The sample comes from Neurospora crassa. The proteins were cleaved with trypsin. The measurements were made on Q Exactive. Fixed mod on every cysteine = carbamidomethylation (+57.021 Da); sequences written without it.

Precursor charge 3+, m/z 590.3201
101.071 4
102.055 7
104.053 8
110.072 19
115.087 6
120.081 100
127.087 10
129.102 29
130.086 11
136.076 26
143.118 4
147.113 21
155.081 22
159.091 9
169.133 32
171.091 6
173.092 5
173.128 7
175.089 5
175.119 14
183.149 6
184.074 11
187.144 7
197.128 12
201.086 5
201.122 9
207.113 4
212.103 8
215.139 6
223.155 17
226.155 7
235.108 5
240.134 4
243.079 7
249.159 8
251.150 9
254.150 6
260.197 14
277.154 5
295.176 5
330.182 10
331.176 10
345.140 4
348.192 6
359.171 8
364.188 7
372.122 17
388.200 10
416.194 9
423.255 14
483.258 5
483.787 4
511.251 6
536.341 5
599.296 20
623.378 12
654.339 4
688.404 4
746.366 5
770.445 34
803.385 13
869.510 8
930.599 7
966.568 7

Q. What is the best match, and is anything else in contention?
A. KQMPGGFGPVFSIYLK
Assignment confidence: confident, 99%

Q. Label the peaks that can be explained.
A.
y1 +K 147.11
y2 +L 260.20
y3 +Y 423.26
y4 +I 536.34
y5 +S 623.38
y6 +F 770.45
y7 +V 869.51
y8 +P 966.57
y8^2 483.79
b3 +KQM 388.20
b6 +PGG 599.30
b7 +F 746.37
b8 +G 803.39
y1-18 129.10
y1-17 130.09
b2-17 240.13
b2-18^2 120.08
internal-PG-28 127.09
internal-PG 155.08
internal-PV-28 169.13
internal-SI-28 173.13
internal-PV 197.13
internal-SI 201.12
internal-FS-28 207.11
internal-PGG 212.10
internal-FS 235.11
internal-IY-28 249.16
internal-GPV 254.15
internal-IY 277.15
internal-FSI-18 330.18
internal-FSI 348.19
internal-PGGF 359.17
internal-SIY 364.19
internal-PGGFG 416.19
imm Q 101.07
imm M 104.05
imm Y 136.08